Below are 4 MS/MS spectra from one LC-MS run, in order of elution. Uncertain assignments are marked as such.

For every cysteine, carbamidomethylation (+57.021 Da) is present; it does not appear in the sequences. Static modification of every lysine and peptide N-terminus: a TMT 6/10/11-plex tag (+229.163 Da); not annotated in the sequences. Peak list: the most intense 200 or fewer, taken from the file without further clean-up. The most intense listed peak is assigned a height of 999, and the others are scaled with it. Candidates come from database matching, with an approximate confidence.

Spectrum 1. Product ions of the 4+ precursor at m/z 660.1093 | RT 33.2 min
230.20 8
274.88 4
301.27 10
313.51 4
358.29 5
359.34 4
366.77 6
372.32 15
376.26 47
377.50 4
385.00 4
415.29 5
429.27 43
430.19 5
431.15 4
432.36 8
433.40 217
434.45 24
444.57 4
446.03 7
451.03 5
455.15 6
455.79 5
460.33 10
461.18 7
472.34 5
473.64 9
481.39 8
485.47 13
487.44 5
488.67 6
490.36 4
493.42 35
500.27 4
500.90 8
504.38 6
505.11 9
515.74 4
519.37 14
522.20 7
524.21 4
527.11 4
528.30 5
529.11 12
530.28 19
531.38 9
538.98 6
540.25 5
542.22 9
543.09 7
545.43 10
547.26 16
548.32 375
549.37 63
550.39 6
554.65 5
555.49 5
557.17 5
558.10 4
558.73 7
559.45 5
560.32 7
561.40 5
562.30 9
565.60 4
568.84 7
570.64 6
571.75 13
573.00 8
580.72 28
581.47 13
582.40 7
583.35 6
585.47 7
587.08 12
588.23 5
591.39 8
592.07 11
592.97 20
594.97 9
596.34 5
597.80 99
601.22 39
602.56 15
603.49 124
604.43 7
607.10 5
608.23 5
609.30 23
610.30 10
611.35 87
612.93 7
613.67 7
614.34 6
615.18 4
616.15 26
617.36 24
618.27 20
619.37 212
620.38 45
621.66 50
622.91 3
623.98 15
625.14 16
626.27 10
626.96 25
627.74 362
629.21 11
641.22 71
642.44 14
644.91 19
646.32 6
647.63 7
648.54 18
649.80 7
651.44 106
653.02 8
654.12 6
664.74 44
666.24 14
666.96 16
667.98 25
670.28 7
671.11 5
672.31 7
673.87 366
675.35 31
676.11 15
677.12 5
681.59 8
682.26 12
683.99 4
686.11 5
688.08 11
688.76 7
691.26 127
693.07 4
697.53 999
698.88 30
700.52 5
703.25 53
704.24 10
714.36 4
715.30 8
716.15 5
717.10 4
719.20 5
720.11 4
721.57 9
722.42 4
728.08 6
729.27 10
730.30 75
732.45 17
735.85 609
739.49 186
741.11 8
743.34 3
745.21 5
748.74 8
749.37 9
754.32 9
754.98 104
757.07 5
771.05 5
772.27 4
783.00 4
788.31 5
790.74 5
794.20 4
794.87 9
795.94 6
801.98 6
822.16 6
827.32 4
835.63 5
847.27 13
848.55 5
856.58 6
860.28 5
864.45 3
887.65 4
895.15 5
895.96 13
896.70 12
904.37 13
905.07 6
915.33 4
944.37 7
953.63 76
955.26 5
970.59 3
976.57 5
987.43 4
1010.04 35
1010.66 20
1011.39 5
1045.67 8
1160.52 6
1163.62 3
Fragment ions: 697.53 = b14^3, 735.85 = b15^3, 548.32 = y3, 673.87 = b13^3, 433.40 = y2, 619.37 = y4, 739.49 = b8^2, 603.49 = b12-98^3, 754.98 = b16^3, 597.80 = b11^3, 953.63 = b12^2, 641.22 = b13-98^3, 549.37 = y3 isotope, 703.25 = b15-98^3, 376.26 = y1, 620.38 = y4 isotope, 601.22 = y4-18, 1010.04 = b13^2, 675.35 = b7^2, 580.72 = y9^2, 434.45 = y2 isotope
Likeliest peptide: RKPS(ph)QTLQPSEDLADGK
P(correct): 70%
Could also be: RKPSQT(ph)LQPSEDLADGK (25%)

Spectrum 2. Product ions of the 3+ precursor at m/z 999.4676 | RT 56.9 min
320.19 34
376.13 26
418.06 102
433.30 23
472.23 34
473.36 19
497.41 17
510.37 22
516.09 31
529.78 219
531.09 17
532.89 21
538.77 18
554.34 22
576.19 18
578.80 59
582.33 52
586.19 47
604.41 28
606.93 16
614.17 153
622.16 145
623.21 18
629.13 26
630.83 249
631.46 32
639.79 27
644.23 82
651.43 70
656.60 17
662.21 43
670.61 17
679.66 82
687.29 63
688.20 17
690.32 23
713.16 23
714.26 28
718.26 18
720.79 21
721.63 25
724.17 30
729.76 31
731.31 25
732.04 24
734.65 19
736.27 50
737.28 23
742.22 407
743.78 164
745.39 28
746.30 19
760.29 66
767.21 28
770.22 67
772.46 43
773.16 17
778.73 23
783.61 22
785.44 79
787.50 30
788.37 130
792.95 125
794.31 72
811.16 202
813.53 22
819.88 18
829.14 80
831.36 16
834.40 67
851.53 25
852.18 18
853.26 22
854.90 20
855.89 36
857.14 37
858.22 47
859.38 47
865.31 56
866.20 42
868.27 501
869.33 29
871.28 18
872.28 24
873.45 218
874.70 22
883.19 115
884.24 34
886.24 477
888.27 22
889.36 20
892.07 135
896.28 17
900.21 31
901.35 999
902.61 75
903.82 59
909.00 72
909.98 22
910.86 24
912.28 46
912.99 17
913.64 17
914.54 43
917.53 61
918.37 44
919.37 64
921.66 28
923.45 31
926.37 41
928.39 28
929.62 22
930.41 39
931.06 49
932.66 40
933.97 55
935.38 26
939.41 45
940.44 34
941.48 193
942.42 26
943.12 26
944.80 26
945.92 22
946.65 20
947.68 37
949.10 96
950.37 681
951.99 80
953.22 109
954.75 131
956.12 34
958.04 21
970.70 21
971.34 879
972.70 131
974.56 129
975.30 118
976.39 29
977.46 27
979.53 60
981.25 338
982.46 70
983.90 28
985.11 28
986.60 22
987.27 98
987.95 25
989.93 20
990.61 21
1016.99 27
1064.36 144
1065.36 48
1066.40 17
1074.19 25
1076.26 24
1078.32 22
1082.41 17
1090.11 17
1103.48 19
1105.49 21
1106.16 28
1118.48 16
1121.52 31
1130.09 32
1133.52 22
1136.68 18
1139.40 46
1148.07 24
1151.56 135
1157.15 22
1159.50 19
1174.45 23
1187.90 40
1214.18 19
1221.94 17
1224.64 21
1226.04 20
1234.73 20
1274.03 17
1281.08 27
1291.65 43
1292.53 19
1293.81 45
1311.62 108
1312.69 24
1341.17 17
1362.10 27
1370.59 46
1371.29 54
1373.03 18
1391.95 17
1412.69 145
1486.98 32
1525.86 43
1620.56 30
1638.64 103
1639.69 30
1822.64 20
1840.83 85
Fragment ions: 950.37 = y9-17, 868.27 = y16-18^2, 630.83 = b8-98^2, 529.78 = b6-98^2, 811.16 = y15-18^2 or y15-17^2, 743.78 = b10-98^2, 1412.69 = y13, 622.16 = y6, 1064.36 = y10, 1151.56 = y11, 792.95 = b10^2, 1311.62 = y12, 1638.64 = y15, 1840.83 = y17, 679.66 = b8^2, 1065.36 = y10 isotope, 1639.69 = y15 isotope, 1016.99 = b15-98^2, 1312.69 = y12 isotope, 623.21 = y6 isotope
Likeliest peptide: SLSKS(ph)DSDLLTCSPTEDATMGSR
P(correct): 40%
Could also be: SLS(ph)KSDSDLLTCSPTEDATMGSR (30%); S(ph)LSKSDSDLLTCSPTEDATMGSR (25%)

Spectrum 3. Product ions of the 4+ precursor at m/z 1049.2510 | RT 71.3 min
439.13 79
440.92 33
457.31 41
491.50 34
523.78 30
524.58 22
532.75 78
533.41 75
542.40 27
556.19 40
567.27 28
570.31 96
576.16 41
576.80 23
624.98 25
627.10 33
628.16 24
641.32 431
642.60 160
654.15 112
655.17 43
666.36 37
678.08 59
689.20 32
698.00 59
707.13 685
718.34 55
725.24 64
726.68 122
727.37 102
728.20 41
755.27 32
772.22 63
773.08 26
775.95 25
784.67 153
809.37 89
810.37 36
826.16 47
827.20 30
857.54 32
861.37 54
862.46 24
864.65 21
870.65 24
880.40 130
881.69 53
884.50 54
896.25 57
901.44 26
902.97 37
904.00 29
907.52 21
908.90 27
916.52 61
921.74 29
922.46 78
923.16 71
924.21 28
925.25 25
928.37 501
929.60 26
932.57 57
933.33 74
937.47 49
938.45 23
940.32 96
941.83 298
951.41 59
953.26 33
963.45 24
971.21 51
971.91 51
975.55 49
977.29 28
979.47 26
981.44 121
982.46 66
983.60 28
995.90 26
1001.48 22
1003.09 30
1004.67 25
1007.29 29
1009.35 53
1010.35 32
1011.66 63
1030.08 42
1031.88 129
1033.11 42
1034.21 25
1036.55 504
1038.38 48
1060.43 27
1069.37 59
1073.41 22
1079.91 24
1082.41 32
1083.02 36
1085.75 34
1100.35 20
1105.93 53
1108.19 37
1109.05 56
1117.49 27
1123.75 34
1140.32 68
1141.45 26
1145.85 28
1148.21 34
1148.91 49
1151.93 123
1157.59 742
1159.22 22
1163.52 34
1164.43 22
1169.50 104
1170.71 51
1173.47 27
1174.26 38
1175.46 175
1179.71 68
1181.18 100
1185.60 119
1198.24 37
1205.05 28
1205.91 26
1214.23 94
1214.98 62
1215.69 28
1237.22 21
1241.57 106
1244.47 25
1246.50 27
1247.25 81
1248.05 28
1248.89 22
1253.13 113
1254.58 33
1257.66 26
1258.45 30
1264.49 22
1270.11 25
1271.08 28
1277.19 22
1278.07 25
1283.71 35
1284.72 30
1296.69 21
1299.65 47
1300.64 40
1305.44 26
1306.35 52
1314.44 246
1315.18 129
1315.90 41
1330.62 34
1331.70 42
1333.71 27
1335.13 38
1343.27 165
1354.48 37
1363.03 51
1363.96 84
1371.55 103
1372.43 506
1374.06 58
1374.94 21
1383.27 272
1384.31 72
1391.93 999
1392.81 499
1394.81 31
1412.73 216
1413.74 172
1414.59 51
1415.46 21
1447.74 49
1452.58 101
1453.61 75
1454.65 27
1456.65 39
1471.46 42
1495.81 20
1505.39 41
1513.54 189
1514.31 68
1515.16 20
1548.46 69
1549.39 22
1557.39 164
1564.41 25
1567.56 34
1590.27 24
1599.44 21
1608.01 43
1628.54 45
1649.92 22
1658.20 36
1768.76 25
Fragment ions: 1391.93 = y26^2, 1157.59 = b21^2, 928.37 = y26^3, 641.32 = b4, 1314.44 = b24^2, 1412.73 = b12, 1513.54 = y28^2, 1413.74 = b12 isotope, 1343.27 = y25^2, 880.40 = b7, 726.68 = y13^2, 981.44 = b8, 654.15 = y5, 1169.50 = b10, 1371.55 = b25^2, 1452.58 = y13, 570.31 = b3, 940.32 = y8, 1214.23 = b22^2 or y22^2, 809.37 = b6, 1453.61 = y13 isotope, 1140.32 = y10, 982.46 = b8 isotope, 725.24 = y6, 1069.37 = y9, 826.16 = y7, 655.17 = y5 isotope, 556.19 = y5-98, 810.37 = b6 isotope, 1283.71 = b11, 1567.56 = y14, 827.20 = y7 isotope, 1284.72 = b11 isotope, 1141.45 = y10 isotope
Likeliest peptide: LNLAPAATTSNEPSGNNPPTHLSLDPTNAENTASQS(ph)PR
P(correct): 90%
Could also be: LNLAPAATTSNEPSGNNPPTHLSLDPTNAENTAS(ph)QSPR (10%)
Modified residues: phosphorylation on S36 | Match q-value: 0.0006 | Order not shown by the fragments: L1-L3, P5-A6, T9-S10, S14-H21, L22-L24, P26-N28, S34-R38

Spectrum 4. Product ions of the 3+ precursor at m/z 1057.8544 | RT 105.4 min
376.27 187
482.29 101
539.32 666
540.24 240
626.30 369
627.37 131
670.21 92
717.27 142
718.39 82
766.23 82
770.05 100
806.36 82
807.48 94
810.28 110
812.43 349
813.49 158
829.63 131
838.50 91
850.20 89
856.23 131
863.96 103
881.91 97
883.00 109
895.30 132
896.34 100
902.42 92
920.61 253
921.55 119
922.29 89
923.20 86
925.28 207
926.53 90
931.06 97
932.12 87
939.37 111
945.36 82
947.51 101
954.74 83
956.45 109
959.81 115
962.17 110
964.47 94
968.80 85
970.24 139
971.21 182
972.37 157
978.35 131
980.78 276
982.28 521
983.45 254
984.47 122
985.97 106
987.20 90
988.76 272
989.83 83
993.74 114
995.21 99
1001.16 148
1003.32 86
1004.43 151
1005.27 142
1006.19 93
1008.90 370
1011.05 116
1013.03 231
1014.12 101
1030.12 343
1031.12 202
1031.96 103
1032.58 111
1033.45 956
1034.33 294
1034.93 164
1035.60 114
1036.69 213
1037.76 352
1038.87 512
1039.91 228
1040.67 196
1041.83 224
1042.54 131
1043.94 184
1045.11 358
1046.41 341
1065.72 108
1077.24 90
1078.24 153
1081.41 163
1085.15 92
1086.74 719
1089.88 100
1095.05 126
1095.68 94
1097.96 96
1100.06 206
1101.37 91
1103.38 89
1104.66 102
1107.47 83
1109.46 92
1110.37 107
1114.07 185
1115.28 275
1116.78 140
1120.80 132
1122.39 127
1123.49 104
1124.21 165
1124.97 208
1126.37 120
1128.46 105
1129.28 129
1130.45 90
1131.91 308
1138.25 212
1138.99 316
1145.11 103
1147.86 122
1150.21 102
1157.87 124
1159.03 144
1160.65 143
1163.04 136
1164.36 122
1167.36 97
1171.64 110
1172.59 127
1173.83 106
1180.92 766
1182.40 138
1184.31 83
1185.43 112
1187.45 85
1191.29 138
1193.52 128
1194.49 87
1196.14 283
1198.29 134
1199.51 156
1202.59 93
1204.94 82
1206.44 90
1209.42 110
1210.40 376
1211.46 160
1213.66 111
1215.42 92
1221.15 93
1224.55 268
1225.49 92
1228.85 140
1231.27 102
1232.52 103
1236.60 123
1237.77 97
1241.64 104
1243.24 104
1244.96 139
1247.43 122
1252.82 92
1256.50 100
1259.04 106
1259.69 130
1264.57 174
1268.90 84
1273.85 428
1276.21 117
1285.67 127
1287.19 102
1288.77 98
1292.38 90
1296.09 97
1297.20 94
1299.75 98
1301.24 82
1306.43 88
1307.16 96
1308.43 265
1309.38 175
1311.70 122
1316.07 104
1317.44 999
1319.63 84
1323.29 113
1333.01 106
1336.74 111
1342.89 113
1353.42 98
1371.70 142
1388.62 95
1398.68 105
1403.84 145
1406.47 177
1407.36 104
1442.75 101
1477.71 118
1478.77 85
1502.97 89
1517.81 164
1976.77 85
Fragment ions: 1317.44 = b24^2, 1180.92 = b22^2, 1086.74 = b20-18^2, 539.32 = y5, 1038.87 = b19^2, 1273.85 = b23^2, 1210.40 = b10, 626.30 = y6, 812.43 = y7, 1030.12 = b19-18^2, 1046.41 = y20^2 or b20-98^2, 1138.99 = y22^2, 1131.91 = b22-98^2, 1224.55 = b23-98^2, 540.24 = y5 isotope, 1406.47 = b12, 1124.21 = b21^2, 1081.41 = b9, 1211.46 = b10 isotope, 813.49 = y7 isotope, 895.30 = b7, 627.37 = y6 isotope, 939.37 = b18-98^2, 883.00 = b17-98^2, 1407.36 = b12 isotope, 482.29 = y4, 964.47 = y9-18, 1095.68 = b20^2 or y10, 670.21 = b4
Likeliest peptide: ASS(ph)DGPAGEEPVAGQEALTLGLWSGPLPR
P(correct): 45%
Could also be: AS(ph)SDGPAGEEPVAGQEALTLGLWSGPLPR (45%)

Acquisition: Source species: Homo sapiens. The study examines how short (3 h) amino acid withdrawal remodels the phosphoproteome of cytosolic and nuclear fractions of HEK293T cells. Fractionated samples from fed and starved cells were combined by TMT labelling, enriched for phosphopeptides and split into high-pH fractions. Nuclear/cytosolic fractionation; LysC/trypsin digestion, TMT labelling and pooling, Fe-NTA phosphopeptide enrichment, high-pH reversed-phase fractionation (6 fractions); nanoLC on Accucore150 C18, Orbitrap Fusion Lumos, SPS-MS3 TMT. The sample: strain: HEK293T; material: cells; extract: phosphopeptide enrichment (Fe-NTA); fraction: 6. Proteins were subjected to digestion with trypsin. The measurements used Orbitrap Fusion Lumos as the mass spectrometer and CID for fragmentation. Fragment tolerance: 0.5 m/z.